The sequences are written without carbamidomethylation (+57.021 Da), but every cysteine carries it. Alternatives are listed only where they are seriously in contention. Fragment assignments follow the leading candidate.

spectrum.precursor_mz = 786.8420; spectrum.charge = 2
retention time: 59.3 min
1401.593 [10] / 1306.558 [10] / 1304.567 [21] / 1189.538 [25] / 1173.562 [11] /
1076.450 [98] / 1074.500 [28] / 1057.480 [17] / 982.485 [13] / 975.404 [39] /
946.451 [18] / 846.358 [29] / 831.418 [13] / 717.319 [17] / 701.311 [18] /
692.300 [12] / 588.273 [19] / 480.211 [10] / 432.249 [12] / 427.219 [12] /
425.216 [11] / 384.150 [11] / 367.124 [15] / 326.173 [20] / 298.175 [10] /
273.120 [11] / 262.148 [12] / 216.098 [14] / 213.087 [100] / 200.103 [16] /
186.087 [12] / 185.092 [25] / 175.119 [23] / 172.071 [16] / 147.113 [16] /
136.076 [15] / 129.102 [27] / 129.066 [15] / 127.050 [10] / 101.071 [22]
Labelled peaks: 175.119 (y1 +R) | 262.148 (y2 +S) | 425.216 (y3 +Y) | 588.273 (y4 +Y) | 717.319 (y5 +E) | 846.358 (y6 +E) | 975.404 (y7 +E) | 1076.450 (y8 +T) | 1189.538 (y9 +I) | 1304.567 (y10 +D) | 1401.593 (y11 +P) | 701.311 (y11^2+) | 172.071 (b2 +GN) | 384.150 (b4 +PD) | 692.300 (y11-H2O^2+) | 367.124 (b4-NH3) | 480.211 (b5-NH3) | 185.092 (int. PD-CO) | 213.087 (int. PD) | 326.173 (int. PDI) | 427.219 (int. PDIT) | 136.076 (imm(Y))
Call: GNPDITEEEYYSR, probability 99%
Modifications: none; Elemental formula: C67H97N17O27; Monoisotopic mass: 1571.6740 Da; Explained intensity: 67%; Backbone bonds with an ion: 11 of 12; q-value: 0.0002; Protein match: Nitrate transporter (D9Q98_009253, A0A9D4YX29); Position in protein: 518-530; Species: Chlorella vulgaris; Precursor neutral mass: 1571.669 Da

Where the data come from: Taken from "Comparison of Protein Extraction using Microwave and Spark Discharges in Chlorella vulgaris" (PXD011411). Sample organism: Chlorella vulgaris. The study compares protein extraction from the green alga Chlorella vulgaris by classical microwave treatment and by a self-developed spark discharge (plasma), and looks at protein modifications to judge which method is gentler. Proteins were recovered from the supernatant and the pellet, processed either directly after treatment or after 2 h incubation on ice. Pellets bead-homogenised in TRIS/NaCl/TCEP buffer with CHAPS rinse; acetone precipitation, TCEP reduction, iodoacetamide alkylation, trypsin digestion, C18 stage-tip desalting; nano-LC reversed-phase C18 245 min gradient on Q Exactive, DDA Top10 HCD, label-free. Sample conditions: material: whole cells; treatment: spark discharge; extract: pellet; time: directly processed. Digestion of the proteins employed trypsin. Spectra from Q Exactive, fragmentation method HCD.